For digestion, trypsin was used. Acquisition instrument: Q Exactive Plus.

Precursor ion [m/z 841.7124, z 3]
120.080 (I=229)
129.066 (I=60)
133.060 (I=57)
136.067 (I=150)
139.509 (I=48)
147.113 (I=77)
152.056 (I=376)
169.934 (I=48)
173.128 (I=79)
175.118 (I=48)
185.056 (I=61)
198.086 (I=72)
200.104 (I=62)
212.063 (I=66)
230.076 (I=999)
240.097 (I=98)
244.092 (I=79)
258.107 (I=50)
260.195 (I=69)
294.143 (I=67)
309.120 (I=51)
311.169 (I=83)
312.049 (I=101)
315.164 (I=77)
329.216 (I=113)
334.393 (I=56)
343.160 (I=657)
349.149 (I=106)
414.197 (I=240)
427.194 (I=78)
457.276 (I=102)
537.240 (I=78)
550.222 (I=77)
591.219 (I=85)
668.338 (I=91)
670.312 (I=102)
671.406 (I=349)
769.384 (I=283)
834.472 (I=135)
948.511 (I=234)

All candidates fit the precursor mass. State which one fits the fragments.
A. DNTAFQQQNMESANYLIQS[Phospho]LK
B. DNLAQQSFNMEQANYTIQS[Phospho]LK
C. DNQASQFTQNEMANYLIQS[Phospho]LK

B, DNLAQQSFNMEQANYTIQS[Phospho]LK.

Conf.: confident, 99%
Peak assignments:
F immonium: 120.080
y1+: 147.113
internal-AQ: 200.104
b2-H2O+: 212.063
b2+: 230.076
internal-EQ-H2O: 240.097
internal-EQ: 258.107
y2+: 260.195
a3+: 315.164
y3-H3PO4+: 329.216
b3+: 343.160
internal-SFN: 349.149
b4+: 414.197
y3+: 427.194
y4-H3PO4+: 457.276
y4-H2O+: 537.240
y5+: 668.338
b6+: 670.312
y6-H3PO4+: 671.406
y6+: 769.384
y7-H3PO4+: 834.472
y8-H3PO4+: 948.511